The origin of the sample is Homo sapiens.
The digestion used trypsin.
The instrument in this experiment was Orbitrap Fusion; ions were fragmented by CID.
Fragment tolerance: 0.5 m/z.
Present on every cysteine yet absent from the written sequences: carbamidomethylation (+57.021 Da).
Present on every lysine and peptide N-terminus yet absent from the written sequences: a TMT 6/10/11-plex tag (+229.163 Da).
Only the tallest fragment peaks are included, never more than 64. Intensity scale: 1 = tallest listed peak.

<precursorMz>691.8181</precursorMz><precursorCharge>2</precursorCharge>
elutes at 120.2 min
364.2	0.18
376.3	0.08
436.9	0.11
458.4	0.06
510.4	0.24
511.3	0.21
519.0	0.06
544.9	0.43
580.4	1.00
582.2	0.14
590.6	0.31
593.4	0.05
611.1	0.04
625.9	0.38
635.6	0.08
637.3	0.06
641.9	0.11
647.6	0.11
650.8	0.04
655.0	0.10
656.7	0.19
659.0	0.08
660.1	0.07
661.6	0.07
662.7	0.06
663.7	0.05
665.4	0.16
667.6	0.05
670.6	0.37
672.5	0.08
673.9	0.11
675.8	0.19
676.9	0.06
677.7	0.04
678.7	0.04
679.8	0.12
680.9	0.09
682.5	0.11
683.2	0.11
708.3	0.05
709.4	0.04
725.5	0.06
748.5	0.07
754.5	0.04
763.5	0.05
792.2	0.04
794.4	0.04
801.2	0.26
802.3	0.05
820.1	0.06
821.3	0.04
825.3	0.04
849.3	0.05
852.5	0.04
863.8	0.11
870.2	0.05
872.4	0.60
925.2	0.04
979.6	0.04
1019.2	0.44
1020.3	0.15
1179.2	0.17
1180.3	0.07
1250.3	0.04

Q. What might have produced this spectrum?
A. LDPDMAFCAN
Assignment confidence: very high, 99%

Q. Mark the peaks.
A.
364.2	y3
458.4	b2
582.2	y5
670.6	b4
801.2	b5
802.3	b5 isotope
872.4	b6
925.2	y8